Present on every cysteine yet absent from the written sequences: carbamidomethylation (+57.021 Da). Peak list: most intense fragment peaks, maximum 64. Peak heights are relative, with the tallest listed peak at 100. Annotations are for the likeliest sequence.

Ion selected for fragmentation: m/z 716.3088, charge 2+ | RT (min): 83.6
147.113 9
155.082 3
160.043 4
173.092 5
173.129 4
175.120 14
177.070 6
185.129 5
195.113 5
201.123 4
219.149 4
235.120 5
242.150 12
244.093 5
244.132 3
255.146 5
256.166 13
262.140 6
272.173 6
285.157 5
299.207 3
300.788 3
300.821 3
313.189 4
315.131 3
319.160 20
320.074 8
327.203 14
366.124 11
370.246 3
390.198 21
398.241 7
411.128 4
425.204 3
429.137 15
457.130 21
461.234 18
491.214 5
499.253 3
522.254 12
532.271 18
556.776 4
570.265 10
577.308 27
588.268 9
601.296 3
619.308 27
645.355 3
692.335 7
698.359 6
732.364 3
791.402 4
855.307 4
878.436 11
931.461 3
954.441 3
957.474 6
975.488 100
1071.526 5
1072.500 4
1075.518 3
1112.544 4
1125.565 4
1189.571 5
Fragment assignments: 175.120 [y1 +R] | 272.173 [y2 +P] | 577.308 [y5 +GFT] | 692.335 [y6 +D] | 791.402 [y7 +V] | 878.436 [y8 +S] | 975.488 [y9 +P] | 1112.544 [y10 +H] | 556.776 [y10 2+] | 160.043 [b1 +[Formyl]-M] | 320.074 [b2 +C] | 457.130 [b3 +H] | 855.307 [b7] | 255.146 [y2-NH3] | 957.474 [y9-H2O] | 429.137 [a3] | 235.120 [internal HP]
Best match: [Formyl]-MCHPSVDGFTPR [90%]
Mods: formylation on the N-terminus; Calculated mass: 1430.6071 Da; Mass error: -2.8 ppm; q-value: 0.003; Source protein: Carbamoyl-phosphate synthase [ammonia], mitochondrial (Cps1, P07756)

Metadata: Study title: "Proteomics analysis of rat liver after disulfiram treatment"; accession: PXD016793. The sample is from Rattus norvegicus. The digestion used trypsin. Acquisition: HCD on Q Exactive.